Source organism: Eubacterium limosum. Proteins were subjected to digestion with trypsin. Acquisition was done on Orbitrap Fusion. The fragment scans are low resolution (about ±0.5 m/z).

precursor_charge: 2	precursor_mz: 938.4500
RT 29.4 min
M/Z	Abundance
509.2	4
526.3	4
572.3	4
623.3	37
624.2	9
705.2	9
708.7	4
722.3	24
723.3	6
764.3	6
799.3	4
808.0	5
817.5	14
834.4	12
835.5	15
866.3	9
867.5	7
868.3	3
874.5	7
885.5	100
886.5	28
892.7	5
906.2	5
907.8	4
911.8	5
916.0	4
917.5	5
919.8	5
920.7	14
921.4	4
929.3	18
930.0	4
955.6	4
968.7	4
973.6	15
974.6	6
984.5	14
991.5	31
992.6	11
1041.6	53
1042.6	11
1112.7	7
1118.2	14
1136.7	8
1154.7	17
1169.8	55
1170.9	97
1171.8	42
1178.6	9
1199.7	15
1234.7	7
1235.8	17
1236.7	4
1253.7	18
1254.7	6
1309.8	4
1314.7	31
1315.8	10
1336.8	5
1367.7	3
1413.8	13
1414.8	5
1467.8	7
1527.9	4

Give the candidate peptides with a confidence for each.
{"FTTLVDSAGVYVNC[Carbamidomethyl]SSR": 0.99}

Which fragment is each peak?
y4 (509.2); y5 (623.3); y5+i (624.2); y6 (722.3); y6+i (723.3); b8-18 (817.5); b8 (835.5); b9-18 (874.5); y7 (885.5); y7+i (886.5); b9 (892.7); p-18^2 (929.3); b10-18 (973.6); b10-18+i (974.6); y8 (984.5); b10 (991.5); b10+i (992.6); y9 (1041.6); y9+i (1042.6); y10 (1112.7); b11-18 (1136.7); b11 (1154.7); y11 (1199.7); b12-18 (1235.8); b12-18+i (1236.7); b12 (1253.7); b12+i (1254.7); y12 (1314.7); y12+i (1315.8); b13 (1367.7); y13 (1413.8); y13+i (1414.8); b14 (1527.9)